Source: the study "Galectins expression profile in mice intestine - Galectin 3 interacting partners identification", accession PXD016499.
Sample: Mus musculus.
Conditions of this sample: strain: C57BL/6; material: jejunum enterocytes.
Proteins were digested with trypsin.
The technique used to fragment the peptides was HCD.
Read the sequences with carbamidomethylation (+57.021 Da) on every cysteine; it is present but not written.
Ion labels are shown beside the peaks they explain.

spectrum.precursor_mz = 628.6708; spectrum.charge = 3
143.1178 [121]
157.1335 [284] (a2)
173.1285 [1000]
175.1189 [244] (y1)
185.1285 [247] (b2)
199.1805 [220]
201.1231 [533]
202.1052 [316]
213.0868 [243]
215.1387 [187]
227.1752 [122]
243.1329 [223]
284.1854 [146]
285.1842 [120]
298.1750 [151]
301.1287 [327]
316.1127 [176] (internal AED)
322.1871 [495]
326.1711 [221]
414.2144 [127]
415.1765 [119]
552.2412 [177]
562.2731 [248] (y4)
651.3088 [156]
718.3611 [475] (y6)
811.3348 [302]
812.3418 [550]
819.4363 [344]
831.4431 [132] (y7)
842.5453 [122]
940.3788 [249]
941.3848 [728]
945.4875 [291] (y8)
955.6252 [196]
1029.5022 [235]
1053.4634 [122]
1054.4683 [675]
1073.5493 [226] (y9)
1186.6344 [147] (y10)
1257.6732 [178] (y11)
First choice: IAEDVVALQNLGVSHYR (high, 99%)
Modifications: none
Chemical formula: C83H134N24O26
From protein: Lactase/phlorizin hydrolase (Lct, F8VPT3)
Protein positions: 1436-1452
Organism: Mus musculus
Order not shown by the fragments: I1-A2, E3-V6, G12-V13, S14-Y16
Probable co-eluting peptide: SIIECVDDFR, 2+, precursor 627.30. Ions: 201.1231 b2, 322.1871 y2, 552.2412 y4, 651.3088 y5, 811.3348 y6, 940.3788 y7, 1053.4634 y8